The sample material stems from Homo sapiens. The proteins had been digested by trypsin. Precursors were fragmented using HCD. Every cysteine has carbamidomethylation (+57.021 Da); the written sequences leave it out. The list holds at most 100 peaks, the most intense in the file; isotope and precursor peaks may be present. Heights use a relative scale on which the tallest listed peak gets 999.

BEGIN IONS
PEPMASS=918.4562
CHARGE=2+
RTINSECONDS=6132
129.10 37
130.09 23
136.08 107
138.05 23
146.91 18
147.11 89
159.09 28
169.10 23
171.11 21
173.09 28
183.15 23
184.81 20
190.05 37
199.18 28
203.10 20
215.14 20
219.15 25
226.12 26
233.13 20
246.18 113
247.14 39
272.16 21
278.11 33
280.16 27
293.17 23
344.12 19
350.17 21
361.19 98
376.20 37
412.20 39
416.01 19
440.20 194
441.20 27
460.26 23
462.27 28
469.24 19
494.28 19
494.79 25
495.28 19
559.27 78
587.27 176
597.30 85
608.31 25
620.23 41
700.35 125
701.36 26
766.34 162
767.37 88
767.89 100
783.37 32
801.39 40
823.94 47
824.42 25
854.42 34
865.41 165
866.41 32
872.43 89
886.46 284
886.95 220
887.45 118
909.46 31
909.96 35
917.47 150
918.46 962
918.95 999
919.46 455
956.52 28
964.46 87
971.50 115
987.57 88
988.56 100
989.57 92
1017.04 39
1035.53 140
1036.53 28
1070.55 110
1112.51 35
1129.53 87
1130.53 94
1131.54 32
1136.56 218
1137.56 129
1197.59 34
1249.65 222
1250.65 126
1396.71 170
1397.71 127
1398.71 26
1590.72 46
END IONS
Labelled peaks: y1+ (147.11), y2+ (246.18), y7+ (766.34), y8+ (865.41), y9+ (964.46), y10+ (1035.53), y11+ (1136.56), y12+ (1249.65), y13+ (1396.71), y15++ (823.94), b1+ (190.05), b3+ (440.20), b4+ (587.27), b5+ (700.35), b6+ (801.39), b7+ (872.43), b8+ (971.50), b9+ (1070.55), b14+ (1590.72), y1-H2O+ (129.10), y1-NH3+ (130.09), b3-CH4SO+ (376.20), b7-H2O+ (854.42), a3+ (412.20), a4+ (559.27), precursor-CH4SO++ (886.46), precursor-H2O++ (909.46), precursor++ (918.46), int AV (171.11), int TA (173.09), int LT (215.14), int TAV (272.16), b5+ 13C (701.36), precursor-CH4SO++ 13C (886.95), precursor-CH4SO++ 13C2 (887.45), precursor-H2O++ 13C (909.96), precursor++ 13C (918.95), precursor++ 13C2 (919.46), y10+ 13C (1036.53), y11+ 13C (1137.56), y12+ 13C (1250.65), y13+ 13C (1397.71), y13+ 13C2 (1398.71)
Peptide candidates:
- [+42.0106]-M[+15.9949]LHFLTAVVGSTCDVK	0.99
Error: +1.1 ppm | Explained intensity: 76% | Cleavages seen: 10 of 15 | Taxon: Homo sapiens